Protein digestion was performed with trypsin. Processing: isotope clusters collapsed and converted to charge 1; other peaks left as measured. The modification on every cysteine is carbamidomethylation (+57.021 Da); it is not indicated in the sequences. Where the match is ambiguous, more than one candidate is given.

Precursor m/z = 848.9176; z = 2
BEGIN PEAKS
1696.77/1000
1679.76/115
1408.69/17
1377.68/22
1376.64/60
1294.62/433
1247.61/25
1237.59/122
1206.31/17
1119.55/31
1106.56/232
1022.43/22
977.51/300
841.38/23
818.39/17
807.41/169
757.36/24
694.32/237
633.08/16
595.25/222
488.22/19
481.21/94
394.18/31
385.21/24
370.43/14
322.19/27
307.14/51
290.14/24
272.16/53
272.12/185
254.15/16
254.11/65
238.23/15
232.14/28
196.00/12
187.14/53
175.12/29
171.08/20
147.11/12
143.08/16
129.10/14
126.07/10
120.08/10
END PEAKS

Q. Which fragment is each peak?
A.
y1-18	129.10
y1	147.11
b2-18	171.08
int TLG-18	254.15
b3-18	272.12
int TLG	272.16
b3	290.14
y2	307.14
b4-18	385.21
y3	394.18
y4	481.21
y5	595.25
y6	694.32
y7	807.41
y9	977.51
y10	1106.56
y11	1237.59
y12	1294.62

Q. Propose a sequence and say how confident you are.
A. TSTLGMEGLIVNSSCK (prob. 99%)

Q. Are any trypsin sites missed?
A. No missed sites.